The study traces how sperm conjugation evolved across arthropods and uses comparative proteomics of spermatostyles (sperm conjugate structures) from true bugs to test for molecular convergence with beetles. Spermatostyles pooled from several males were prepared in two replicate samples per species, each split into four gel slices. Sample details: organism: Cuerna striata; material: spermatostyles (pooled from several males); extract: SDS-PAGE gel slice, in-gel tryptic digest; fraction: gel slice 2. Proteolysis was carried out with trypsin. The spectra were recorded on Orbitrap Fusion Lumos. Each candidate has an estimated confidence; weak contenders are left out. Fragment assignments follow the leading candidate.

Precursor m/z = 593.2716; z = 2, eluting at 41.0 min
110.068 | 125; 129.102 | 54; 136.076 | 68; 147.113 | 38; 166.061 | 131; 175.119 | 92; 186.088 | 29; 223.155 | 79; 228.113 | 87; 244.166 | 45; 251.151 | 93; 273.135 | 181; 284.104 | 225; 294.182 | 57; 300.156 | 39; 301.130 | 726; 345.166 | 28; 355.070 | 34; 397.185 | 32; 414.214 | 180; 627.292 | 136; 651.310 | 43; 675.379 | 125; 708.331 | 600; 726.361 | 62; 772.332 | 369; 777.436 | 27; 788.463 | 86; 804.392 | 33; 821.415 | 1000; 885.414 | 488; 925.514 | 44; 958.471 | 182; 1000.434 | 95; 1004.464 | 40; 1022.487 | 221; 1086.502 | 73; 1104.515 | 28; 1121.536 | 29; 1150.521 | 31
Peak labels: 136.076 = Y immonium, 175.119 = y1, 223.155 = int. HL-CO, 251.151 = int. HL, 273.135 = a2, 301.130 = b2, 414.214 = b3, 651.310 = y5-CH4SO, 708.331 = y6-CH4SO, 772.332 = y6, 821.415 = y7-CH4SO, 885.414 = y7, 958.471 = y8-CH4SO, 1004.464 = y8-H2O
First choice: YHLGTYM(ox)ER 0.99
Chemical formula: C52H76N14O16S
Monoisotopic mass: 1184.5284 Da
Precursor error: +0.2 ppm
Bond coverage: 3 of 8
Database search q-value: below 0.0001
Precursor neutral mass: 1184.529 Da
Residues whose order the peaks leave open: Y1-H2, G4-E8